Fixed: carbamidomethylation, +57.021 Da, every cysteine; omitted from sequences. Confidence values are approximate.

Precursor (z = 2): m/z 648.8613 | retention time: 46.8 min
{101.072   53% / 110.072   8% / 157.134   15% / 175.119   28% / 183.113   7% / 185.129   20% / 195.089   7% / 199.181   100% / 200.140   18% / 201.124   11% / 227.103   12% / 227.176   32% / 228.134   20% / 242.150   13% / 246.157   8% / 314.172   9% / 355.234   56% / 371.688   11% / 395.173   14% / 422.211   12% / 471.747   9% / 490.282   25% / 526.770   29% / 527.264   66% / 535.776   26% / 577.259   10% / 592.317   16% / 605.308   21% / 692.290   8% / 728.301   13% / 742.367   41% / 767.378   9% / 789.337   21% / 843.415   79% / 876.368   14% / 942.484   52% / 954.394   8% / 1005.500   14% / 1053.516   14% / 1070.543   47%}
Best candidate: LIQVTHDALMR
Estimated confidence: very high, 99%
Calculated mass: 1295.7020 Da; Backbone bonds with an ion: 8 of 10; Protein match: Methionine aminopeptidase (map, A1B3H7); Location: 140-150
Assigned peaks: 101.072 imm. Q, 110.072 imm. H, 157.134 internal-AL-CO, 175.119 y(1), 183.113 internal-VT-H2O, 185.129 internal-AL, 199.181 a(2), 200.140 internal-QV-CO, 201.124 internal-VT, 227.176 b(2), 228.134 internal-QV, 242.150 internal-IQ, 355.234 b(3), 371.688 y(6)^2, 422.211 y(7)^2, 471.747 y(8)^2, 490.282 y(4), 526.770 y(9)-H2O^2, 527.264 y(9)-NH3^2, 535.776 y(9)^2, 592.317 y(10)^2, 605.308 y(5), 742.367 y(6), 843.415 y(7), 942.484 y(8), 1053.516 y(9)-NH3, 1070.543 y(9)
Probably mixed in: GHDVGFDPEISPDSDEAR (3+), giving 195.089 b(2), 246.157 y(2), 577.259 y(5), 692.290 y(6), 728.301 b(7), 789.337 y(7), 876.368 y(8), 954.394 b(9)

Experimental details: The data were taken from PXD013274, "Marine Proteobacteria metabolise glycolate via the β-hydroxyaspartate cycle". Species sampled: Paracoccus denitrificans PD1222. Recorded for this sample: strain: PD1222; material: cells; time: mid-exponential phase; extract: SDS lysate, tryptic peptides (SP3). Digestion protease: trypsin. The mass spectrometer was Q Exactive.